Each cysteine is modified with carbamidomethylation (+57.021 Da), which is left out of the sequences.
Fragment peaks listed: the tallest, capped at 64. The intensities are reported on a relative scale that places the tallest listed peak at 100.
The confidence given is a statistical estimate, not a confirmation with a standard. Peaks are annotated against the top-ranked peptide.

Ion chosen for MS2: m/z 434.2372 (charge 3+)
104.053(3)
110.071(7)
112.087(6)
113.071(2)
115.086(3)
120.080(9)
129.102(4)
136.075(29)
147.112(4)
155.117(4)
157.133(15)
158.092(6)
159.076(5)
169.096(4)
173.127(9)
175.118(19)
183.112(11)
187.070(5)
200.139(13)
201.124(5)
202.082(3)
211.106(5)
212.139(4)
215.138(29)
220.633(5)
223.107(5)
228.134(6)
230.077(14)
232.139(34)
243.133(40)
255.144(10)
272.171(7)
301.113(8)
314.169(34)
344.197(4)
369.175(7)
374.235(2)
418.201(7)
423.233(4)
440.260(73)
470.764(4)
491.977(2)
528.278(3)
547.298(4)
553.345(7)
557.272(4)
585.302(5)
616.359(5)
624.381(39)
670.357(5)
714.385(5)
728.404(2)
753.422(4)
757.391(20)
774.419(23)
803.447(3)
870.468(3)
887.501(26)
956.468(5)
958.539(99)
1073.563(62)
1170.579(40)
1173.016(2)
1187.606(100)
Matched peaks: 175.12 -> y1 +R, 232.14 -> y2 +G, 418.20 -> y4 +GE, 344.20 -> y6++ +LR, 774.42 -> y7 +S, 887.50 -> y8 +L, 958.54 -> y9 +A, 1073.56 -> y10 +D, 1187.61 -> y11 +N, 228.13 -> b2 +IN, 470.76 -> b9++, 158.09 -> y1-NH3, 557.27 -> y5-NH3, 670.36 -> y6-NH3, 757.39 -> y7-NH3, 870.47 -> y8-NH3, 528.28 -> y10-H2O++, 1170.58 -> y11-NH3, 585.30 -> y11-H2O++, 211.11 -> b2-NH3, 200.14 -> a2, 159.08 -> int(DA-CO), 173.13 -> int(LS-CO), 183.11 -> int(LS-H2O), 187.07 -> int(DA), 201.12 -> int(LS), 202.08 -> int(ND-CO), 230.08 -> int(ND), 301.11 -> int(NDA), 112.09 -> imm(R-NH3)
Proposed peptides: {"INDALSLRGEGR": "very high, 99%"}
Mods: none | Molecular formula: C53H93N19O19 | Theoretical neutral mass: 1299.6895 Da | Mass error: +0.2 ppm | Explained intensity: 59% | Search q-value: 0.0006 | Observed mass: 1299.690 Da

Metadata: Digestion protease: trypsin. Instrument = Q Exactive. Peaks come from MaxQuant's processed lists, in which most multiply charged fragments are given as 1+.